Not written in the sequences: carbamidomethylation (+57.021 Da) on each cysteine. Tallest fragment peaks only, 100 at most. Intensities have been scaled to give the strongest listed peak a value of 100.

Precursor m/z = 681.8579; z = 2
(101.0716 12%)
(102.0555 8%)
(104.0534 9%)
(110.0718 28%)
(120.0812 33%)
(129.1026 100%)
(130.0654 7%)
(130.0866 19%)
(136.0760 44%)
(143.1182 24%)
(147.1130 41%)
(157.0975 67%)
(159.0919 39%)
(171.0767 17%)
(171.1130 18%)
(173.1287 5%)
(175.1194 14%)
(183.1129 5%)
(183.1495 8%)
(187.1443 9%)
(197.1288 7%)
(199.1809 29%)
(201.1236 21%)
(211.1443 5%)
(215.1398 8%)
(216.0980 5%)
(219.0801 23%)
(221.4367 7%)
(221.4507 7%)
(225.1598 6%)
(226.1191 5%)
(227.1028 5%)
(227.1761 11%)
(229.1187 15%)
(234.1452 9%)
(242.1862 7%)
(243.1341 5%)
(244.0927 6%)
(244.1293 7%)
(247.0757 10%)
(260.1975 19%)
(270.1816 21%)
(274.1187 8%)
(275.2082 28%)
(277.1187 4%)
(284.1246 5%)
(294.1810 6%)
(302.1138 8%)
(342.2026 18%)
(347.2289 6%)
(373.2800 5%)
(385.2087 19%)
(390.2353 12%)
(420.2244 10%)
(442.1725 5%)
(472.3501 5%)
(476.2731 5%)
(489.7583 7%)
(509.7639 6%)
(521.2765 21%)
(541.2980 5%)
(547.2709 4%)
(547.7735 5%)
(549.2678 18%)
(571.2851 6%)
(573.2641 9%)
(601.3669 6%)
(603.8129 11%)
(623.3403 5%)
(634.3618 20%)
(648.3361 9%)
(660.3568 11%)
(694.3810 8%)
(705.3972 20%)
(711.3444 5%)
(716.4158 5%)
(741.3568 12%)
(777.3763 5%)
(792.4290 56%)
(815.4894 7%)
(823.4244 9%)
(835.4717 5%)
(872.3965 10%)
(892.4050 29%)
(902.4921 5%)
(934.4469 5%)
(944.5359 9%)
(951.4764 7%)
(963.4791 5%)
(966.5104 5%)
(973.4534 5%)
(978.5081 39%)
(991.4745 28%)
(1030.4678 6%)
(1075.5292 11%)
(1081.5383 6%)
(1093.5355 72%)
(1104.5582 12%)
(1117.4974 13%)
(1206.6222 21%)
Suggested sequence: (+43.01)-LIDWSALMDKK
Chance of being right: 99%
Modified residues: carbamylation on the N-terminus; Precursor mass error: -0.1 ppm; Matched intensity: 52%; Cleavages seen: 10 of 10; Observed mass: 1361.701 Da
Peaks accounted for:
* 104.0534 = imm M
* 129.1026 = a1
* 130.0866 = y1-17
* 147.1130 = y1
* 157.0975 = b1
* 159.0919 = imm W
* 201.1236 = ID-28 internal
* 219.0801 = MD-28 internal
* 229.1187 = ID internal
* 242.1862 = a2
* 244.1293 = DK internal
* 247.0757 = MD internal
* 270.1816 = b2
* 274.1187 = WS internal
* 275.2082 = y2
* 302.1138 = DW internal
* 385.2087 = b3
* 390.2353 = y3
* 489.7583 = y8^2
* 521.2765 = y4
* 547.2709 = y9^2
* 547.7735 = y9^2 M+1
* 571.2851 = b4
* 603.8129 = y10^2
* 634.3618 = y5
* 705.3972 = y6
* 711.3444 = b6-18
* 792.4290 = y7
* 978.5081 = y8
* 1075.5292 = y9-18
* 1093.5355 = y9
* 1206.6222 = y10

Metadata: The sample was obtained from Homo sapiens. Cleavage enzyme: trypsin. Precursors were fragmented using HCD.